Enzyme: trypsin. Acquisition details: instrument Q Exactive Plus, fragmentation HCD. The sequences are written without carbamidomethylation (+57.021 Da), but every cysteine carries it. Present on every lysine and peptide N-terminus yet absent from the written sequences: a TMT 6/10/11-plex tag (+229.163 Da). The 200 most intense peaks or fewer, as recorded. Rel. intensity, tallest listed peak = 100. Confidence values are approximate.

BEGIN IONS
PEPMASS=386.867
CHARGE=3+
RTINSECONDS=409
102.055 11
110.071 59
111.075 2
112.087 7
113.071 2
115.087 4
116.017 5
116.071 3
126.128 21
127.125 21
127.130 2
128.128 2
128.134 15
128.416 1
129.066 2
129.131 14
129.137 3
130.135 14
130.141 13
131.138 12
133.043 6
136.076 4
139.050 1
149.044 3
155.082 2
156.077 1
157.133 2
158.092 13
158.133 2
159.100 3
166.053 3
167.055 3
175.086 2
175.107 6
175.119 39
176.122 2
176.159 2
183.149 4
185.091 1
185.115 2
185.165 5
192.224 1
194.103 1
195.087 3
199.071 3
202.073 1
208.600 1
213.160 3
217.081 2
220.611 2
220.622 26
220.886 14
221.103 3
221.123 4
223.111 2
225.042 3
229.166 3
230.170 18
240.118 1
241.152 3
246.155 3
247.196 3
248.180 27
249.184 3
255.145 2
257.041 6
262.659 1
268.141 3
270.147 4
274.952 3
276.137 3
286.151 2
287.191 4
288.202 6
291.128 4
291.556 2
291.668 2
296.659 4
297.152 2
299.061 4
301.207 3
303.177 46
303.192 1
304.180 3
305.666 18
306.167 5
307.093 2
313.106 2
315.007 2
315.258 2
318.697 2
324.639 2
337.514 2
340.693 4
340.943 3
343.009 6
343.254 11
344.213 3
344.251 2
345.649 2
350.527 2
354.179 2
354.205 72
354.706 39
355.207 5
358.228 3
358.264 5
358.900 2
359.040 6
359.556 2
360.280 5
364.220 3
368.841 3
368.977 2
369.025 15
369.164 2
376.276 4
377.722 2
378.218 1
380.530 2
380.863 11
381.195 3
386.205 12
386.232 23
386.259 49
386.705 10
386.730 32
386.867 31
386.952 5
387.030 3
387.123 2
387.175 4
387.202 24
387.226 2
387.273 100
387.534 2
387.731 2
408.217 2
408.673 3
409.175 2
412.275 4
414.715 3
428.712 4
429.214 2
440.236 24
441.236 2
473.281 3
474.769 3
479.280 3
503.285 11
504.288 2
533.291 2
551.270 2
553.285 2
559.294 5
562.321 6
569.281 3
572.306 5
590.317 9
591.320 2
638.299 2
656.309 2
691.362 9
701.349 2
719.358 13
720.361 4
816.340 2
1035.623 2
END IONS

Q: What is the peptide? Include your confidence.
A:
1. ICSEHGAR (prob. 99%)

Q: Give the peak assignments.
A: 102.055 = imm. E, 110.071 = imm. H, 111.075 = imm. H 13C, 112.087 = imm. R-NH3, 126.128 = tag reporter, 127.125 = tag reporter, 127.130 = tag reporter, 128.128 = tag reporter, 128.134 = tag reporter, 129.066 = int(GA), 129.131 = tag reporter, 129.137 = tag reporter, 130.135 = tag reporter, 130.141 = tag reporter, 131.138 = tag reporter, 133.043 = imm. C(cam), 158.092 = y1-NH3+, 175.119 = y1+, 176.122 = y1+ 13C, 195.087 = int(HG), 199.071 = int(SE-H2O), 217.081 = int(SE), 220.622 = y4++, 221.123 = y4++ 13C, 230.170 = tag ion, 246.155 = y2+, 276.137 = y5-H2O++, 286.151 = y3-NH3+, 303.177 = y3+, 304.180 = y3+ 13C, 315.258 = a1+, 343.254 = b1+, 380.863 = precursor-H2O+++, 381.195 = precursor-H2O+++ 13C, 386.867 = precursor+++, 408.673 = y7++, 409.175 = y7++ 13C, 428.712 = b5++, 429.214 = b5++ 13C, 440.236 = y4+, 441.236 = y4+ 13C, 503.285 = b2+, 504.288 = b2+ 13C, 551.270 = y5-H2O+, 562.321 = a3+, 569.281 = y5+, 572.306 = b3-H2O+, 590.317 = b3+, 591.320 = b3+ 13C, 638.299 = y6-H2O+, 656.309 = y6+, 691.362 = a4+, 701.349 = b4-H2O+, 719.358 = b4+, 720.361 = b4+ 13C, 816.340 = y7+

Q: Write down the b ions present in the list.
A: b1, b2, b3, b4 and b5.

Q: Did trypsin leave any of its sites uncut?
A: Zero missed sites.

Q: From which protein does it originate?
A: FAD-binding protein (DQK91_10490, A0A6P1ZFW2), residues 298 to 305.

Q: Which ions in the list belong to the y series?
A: y1, y2, y3, y4, y5, y6 and y7.